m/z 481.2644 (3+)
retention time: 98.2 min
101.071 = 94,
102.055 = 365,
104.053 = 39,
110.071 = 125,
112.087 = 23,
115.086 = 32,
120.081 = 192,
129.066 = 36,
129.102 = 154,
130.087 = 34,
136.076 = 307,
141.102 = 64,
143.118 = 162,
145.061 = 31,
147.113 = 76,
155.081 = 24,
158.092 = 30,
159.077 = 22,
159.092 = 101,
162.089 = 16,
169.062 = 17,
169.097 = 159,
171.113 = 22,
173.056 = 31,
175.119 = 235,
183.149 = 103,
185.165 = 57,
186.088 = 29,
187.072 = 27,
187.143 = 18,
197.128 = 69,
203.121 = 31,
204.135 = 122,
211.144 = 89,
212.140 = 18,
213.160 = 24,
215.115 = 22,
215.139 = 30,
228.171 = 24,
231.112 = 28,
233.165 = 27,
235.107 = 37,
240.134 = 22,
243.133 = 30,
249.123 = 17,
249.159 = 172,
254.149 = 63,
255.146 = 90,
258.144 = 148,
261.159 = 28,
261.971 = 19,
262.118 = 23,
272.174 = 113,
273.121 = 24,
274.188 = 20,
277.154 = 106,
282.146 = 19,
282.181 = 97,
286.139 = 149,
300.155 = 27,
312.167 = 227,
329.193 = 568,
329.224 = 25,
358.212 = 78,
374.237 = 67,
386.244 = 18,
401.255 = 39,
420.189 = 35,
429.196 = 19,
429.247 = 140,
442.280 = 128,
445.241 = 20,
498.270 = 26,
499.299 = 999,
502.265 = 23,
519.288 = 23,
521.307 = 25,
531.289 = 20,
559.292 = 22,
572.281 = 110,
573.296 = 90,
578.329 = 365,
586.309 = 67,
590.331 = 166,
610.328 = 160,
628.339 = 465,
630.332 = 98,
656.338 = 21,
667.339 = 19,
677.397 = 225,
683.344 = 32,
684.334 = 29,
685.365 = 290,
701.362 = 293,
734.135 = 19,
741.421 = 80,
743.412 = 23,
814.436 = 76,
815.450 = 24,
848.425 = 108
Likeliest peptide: APLFSGQIEGIGPR (almost certain, 99%)
Modifications: none
Elemental formula: C65H104N18O19
Monoisotopic mass: 1440.7725 Da
Error: -0.8 ppm
Matched intensity: 60%
Bonds covered: 11 of 13
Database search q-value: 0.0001
Protein's organism: Helicobacter pylori
Observed mass: 1440.771 Da
Matched peaks:
101.071	imm. Q
102.055	imm. E
112.087	imm. R-NH3
120.081	imm. F
141.102	a2
143.118	GI-CO internal
145.061	SG internal
155.081	GP internal
158.092	y1-NH3
159.077	EG-CO internal
169.062	EG-H2O internal
169.097	b2
171.113	GI internal
175.119	y1
183.149	PL-CO internal
186.088	GQ internal
187.072	EG internal
211.144	PL internal
215.139	IE-CO internal
233.165	LF-CO internal
235.107	FS internal
243.133	IE internal
255.146	y2-NH3
261.159	LF internal
272.174	y2
273.121	SGQ internal
282.146	IEG-H2O internal
282.181	b3
300.155	IEG internal
312.167	y3-NH3
329.193	y3
358.212	PLF internal
401.255	a4
420.189	FSGQ internal
429.247	b4
442.280	y4
445.241	PLFS internal
498.270	b5-H2O
499.299	y5
502.265	PLFSG internal
573.296	b6
610.328	y6-H2O
628.339	y6
683.344	b7-H2O
684.334	b7-NH3
701.362	b7
741.421	y7
814.436	b8

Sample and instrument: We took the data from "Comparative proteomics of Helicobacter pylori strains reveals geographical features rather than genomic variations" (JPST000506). The sample: organism: Helicobacter pylori. Digestion of the proteins employed trypsin.